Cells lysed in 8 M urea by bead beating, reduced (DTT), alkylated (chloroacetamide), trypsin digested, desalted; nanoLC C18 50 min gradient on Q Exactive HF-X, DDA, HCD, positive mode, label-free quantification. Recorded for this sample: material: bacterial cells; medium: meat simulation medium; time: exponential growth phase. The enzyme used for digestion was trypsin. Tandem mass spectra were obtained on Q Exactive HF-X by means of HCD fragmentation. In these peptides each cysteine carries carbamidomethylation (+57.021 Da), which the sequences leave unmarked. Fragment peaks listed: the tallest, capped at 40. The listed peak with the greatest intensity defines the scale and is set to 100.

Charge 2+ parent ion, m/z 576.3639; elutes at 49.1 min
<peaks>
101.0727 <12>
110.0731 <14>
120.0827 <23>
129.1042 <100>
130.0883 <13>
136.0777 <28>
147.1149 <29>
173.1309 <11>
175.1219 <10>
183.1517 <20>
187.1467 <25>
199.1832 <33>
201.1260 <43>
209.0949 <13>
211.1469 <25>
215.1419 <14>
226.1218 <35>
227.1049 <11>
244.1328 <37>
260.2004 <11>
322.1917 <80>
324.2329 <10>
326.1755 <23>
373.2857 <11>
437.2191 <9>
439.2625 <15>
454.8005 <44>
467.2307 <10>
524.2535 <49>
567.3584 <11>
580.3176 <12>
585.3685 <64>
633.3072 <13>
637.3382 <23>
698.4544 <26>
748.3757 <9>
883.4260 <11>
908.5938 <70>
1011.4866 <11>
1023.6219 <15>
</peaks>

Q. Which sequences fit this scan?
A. KDPIIPDLIK
ID confidence: near certain, 99%
Alternative assignments: none

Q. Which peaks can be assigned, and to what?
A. 129.1042 y1-H2O, 130.0883 y1-NH3, 147.1149 y1, 226.1218 b2-H2O, 227.1049 b2-NH3, 244.1328 b2, 260.2004 y2, 324.2329 int. PII, 326.1755 int. DPI, 373.2857 y3, 439.2625 int. DPII, 454.8005 y8++, 567.3584 b5, 585.3685 y5, 698.4544 y6, 908.5938 y8, 1023.6219 y9